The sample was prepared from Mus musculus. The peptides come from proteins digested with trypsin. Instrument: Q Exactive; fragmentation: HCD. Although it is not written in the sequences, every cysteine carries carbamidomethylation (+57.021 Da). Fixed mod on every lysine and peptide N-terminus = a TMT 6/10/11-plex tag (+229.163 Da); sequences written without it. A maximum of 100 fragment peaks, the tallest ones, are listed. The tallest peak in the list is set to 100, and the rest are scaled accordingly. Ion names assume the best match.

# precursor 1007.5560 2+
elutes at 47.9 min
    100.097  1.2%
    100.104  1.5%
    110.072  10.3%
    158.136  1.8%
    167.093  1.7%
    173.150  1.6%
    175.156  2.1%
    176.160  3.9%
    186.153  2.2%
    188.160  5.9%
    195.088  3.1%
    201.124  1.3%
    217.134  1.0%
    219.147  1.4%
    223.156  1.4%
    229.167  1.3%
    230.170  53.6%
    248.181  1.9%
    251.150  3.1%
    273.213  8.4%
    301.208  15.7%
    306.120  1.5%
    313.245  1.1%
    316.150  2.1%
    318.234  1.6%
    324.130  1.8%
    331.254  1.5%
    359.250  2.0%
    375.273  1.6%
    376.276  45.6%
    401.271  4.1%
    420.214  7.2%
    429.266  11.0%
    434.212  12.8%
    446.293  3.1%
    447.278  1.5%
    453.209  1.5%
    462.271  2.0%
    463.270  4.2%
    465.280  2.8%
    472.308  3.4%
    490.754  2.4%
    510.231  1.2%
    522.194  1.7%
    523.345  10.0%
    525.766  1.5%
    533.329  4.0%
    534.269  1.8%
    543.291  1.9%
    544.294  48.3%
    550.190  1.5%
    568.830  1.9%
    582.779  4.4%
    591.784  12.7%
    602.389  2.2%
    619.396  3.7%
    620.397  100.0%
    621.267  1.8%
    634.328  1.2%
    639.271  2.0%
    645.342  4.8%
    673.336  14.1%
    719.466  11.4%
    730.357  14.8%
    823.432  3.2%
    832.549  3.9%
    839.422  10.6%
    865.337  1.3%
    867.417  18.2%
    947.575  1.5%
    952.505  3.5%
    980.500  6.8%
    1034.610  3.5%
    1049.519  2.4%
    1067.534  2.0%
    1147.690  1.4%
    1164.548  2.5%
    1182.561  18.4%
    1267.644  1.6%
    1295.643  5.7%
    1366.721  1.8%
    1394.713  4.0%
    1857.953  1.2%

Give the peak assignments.
y1 at 376.276, y2 at 523.345, y3 at 620.397, y4 at 719.466, y5 at 832.549, y6 at 947.575, y7 at 1034.610, y8 at 1147.690, b1 at 301.208, b2 at 429.266, b3 at 544.294, b4 at 673.336, b5 at 730.357, b6 at 867.417, b7 at 980.500, b7++ at 490.754, b8 at 1067.534, b8++ at 534.269, b9 at 1182.561, b9++ at 591.784, b10 at 1295.643, b11 at 1394.713, y1-NH3 at 359.250, y3-H2O at 602.389, b8-H2O at 1049.519, b9-H2O at 1164.548, b9-H2O++ at 582.779, a1 at 273.213, a2 at 401.271, a4 at 645.342, a6 at 839.422, a7 at 952.505, a10 at 1267.644, a11 at 1366.721, int GH-CO at 167.093, int GH at 195.088, int LS at 201.124, int HL-CO at 223.156, int HL at 251.150, int EGH-H2O at 306.120, int LSD at 316.150, int EGH at 324.130, int HLSD at 453.209, imm. H at 110.072, whole tag at 230.170

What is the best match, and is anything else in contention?
AQDEGHLSDIVPFK - very strong, 99%

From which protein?
Trifunctional enzyme subunit beta, mitochondrial (Hadhb, Q99JY0), residues 256 to 269.

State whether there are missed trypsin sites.
No.